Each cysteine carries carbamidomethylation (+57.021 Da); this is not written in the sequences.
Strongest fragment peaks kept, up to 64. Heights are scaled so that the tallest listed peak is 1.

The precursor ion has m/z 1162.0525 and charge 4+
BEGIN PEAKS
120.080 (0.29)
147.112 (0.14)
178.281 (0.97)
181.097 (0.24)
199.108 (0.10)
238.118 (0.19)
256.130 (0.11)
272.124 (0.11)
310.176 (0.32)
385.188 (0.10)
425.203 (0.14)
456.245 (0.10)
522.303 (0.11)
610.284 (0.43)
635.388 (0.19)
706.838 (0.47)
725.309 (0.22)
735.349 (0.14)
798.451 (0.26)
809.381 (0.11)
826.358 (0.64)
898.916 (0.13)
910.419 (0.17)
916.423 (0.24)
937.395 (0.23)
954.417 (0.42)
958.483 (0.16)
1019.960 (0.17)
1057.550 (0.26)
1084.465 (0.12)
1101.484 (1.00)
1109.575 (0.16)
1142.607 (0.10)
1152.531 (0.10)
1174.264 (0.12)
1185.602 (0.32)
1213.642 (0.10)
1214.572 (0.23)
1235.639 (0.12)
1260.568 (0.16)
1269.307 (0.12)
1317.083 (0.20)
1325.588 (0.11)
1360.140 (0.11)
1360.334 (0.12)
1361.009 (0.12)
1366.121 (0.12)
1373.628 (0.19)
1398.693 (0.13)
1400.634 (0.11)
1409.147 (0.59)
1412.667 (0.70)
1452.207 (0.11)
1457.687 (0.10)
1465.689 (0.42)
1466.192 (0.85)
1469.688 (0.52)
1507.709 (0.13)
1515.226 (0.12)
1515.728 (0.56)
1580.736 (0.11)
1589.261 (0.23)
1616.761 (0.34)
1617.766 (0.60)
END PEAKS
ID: ALISHLYCVQCFSDTNQMNVHNLAIVFGPTLFQTDGQDYK (confidence 0.99)
Modifications: only the fixed ones
Elemental formula: C206H310N54O63S3
Mass error: -1.4 ppm
Bond coverage: 22 of 39
Taxon: Homo sapiens
Measured neutral mass: 4644.181 Da
Interpreted peaks:
BEGIN PEAKS
120.080 (0.29) imm(F)
147.112 (0.14) y1
178.281 (0.97) unknown
181.097 (0.24) internal PT-H2O
199.108 (0.10) internal PT
238.118 (0.19) internal GPT-H2O
256.130 (0.11) internal GPT
272.124 (0.11) unknown
310.176 (0.32) y2
385.188 (0.10) unknown
425.203 (0.14) y3
456.245 (0.10) unknown
522.303 (0.11) b5
610.284 (0.43) y5
635.388 (0.19) b6
706.838 (0.47) y12²⁺
725.309 (0.22) y6
735.349 (0.14) y13²⁺
798.451 (0.26) b7
809.381 (0.11) unknown
826.358 (0.64) y7
898.916 (0.13) unknown
910.419 (0.17) unknown
916.423 (0.24) unknown
937.395 (0.23) y8-NH3
954.417 (0.42) y8
958.483 (0.16) b8
1019.960 (0.17) unknown
1057.550 (0.26) b9
1084.465 (0.12) y9-NH3
1101.484 (1.00) y9
1109.575 (0.16) unknown
1142.607 (0.10) unknown
1152.531 (0.10) unknown
1174.264 (0.12) unknown
1185.602 (0.32) b10
1213.642 (0.10) unknown
1214.572 (0.23) y10
1235.639 (0.12) unknown
1260.568 (0.16) unknown
1269.307 (0.12) unknown
1317.083 (0.20) b22²⁺
1325.588 (0.11) unknown
1360.140 (0.11) unknown
1360.334 (0.12) unknown
1361.009 (0.12) unknown
1366.121 (0.12) unknown
1373.628 (0.19) b23²⁺
1398.693 (0.13) unknown
1400.634 (0.11) b24-NH3²⁺
1409.147 (0.59) b24²⁺
1412.667 (0.70) y12
1452.207 (0.11) unknown
1457.687 (0.10) unknown
1465.689 (0.42) b25²⁺
1466.192 (0.85) b25²⁺ 13C
1469.688 (0.52) y13
1507.709 (0.13) unknown
1515.226 (0.12) b26²⁺
1515.728 (0.56) unknown
1580.736 (0.11) unknown
1589.261 (0.23) unknown
1616.761 (0.34) y14
1617.766 (0.60) y14 13C
END PEAKS

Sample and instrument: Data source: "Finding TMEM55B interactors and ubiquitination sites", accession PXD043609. Sample origin: Homo sapiens. Enzymatic digestion was performed using trypsin. Acquired on Orbitrap Fusion Lumos with HCD.